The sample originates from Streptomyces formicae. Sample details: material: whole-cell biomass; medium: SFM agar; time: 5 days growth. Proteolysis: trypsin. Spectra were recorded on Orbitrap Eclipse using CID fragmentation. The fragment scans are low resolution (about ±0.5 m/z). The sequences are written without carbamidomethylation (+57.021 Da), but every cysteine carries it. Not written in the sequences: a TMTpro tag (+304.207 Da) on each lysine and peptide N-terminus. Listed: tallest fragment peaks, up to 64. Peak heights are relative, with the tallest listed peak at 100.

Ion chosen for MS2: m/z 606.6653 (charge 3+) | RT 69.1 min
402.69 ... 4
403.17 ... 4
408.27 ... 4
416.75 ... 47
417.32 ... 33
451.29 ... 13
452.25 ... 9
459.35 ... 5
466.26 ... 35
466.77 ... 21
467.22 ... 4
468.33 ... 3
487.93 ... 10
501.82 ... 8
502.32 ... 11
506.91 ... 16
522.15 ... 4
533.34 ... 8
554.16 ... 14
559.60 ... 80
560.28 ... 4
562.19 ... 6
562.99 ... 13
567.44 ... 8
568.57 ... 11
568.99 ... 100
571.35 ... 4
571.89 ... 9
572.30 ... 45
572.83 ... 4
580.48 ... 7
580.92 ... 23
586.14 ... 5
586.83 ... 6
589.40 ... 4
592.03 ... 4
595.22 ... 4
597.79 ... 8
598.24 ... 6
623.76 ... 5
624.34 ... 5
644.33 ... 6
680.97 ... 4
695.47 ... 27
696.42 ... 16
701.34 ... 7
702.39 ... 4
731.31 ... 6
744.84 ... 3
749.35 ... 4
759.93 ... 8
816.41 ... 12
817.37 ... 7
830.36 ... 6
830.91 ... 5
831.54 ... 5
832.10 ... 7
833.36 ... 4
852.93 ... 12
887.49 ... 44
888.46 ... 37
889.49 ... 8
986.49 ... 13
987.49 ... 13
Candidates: {"YVQHVADELQGVR": "confident, 99%"}
PTMs: only the fixed ones | Molecular formula: C74[13C]7H129N21[15N]2O24 | Calculated monoisotopic mass: 1816.9756 Da | Bond coverage: 9 of 12 | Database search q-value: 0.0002 | Source protein: 5-oxoprolinase (KY5_1131c, A0A291Q354) | Location: 230-242 | Species: Streptomyces formicae | Observed mass: 1816.974 Da
Identified fragments:
b7++ 559.60
b4++ 416.75
y5 572.30
y8 887.49
b5++ 466.26
b3 695.47
y12+++ 451.29
y9 986.49
y7 816.41
b6++ 501.82
b2 567.44
y7 iso1 817.37
y6 701.34
b8++ 623.76
y4 459.35